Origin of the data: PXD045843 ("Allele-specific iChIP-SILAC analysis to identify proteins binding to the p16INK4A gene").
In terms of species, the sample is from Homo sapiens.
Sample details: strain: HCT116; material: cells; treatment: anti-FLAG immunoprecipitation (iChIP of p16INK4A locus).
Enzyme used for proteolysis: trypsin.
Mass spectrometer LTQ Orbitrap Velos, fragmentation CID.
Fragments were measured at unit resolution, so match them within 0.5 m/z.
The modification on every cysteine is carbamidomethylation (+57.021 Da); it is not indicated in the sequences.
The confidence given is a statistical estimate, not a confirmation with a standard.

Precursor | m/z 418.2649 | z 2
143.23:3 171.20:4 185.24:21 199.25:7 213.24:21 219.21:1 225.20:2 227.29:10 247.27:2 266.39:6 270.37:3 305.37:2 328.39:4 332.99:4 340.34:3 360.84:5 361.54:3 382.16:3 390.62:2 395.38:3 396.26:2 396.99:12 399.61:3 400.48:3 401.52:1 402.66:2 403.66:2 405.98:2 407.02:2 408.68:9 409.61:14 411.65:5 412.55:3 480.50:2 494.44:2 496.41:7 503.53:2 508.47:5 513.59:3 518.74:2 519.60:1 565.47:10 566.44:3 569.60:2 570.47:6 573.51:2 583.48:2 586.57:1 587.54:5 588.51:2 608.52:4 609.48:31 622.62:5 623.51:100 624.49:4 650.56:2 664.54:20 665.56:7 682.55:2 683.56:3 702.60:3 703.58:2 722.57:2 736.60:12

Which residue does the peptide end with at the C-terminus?
Lysine, written K.

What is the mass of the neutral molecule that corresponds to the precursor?
834.515 Da, obtained as 2 × (m/z − 1.00728).

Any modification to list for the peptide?
Yes, a heavy SILAC label on K7.

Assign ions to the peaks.
266.39 [y2 +LK[Label:13C(6)]] | 395.38 [y3 +E] | 508.47 [y4 +L] | 623.51 [y5 +D] | 736.60 [y6 +L] | 213.24 [b2 +VL] | 328.39 [b3 +D] | 570.47 [b5 +LE] | 683.56 [b6 +L] | 185.24 [a2] | 409.61 [p-H2O++] | 624.49 [y5 isotope]

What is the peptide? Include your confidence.
VLDLELK[Label:13C(6)] (confidence 0.99)

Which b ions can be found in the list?
b2, b3, b5 and b6.

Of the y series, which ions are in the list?
y2, y3, y4, y5 and y6.

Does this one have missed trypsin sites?
No.

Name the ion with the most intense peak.
The peak at m/z 623.51 comes from y5, that is, the last 5 residues (DLELK), charge 1+.